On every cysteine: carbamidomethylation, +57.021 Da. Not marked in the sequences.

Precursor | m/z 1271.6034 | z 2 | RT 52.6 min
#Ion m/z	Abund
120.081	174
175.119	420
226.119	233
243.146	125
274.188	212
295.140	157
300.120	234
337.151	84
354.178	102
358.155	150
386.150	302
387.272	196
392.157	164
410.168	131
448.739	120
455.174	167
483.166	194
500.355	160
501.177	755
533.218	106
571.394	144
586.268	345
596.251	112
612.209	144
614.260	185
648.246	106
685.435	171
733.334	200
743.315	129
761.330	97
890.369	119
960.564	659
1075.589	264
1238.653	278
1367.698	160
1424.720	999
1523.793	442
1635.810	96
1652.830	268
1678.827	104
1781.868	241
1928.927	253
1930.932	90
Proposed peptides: no peptide assigned
Precursor neutral mass: 2541.192 Da

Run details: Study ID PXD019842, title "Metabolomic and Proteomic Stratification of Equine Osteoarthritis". The biological material was derived from Equus caballus. Experimental condition: material: synovial fluid; extract: native (no depletion). Proteolysis was carried out with trypsin. Tandem mass spectra were obtained on Q Exactive.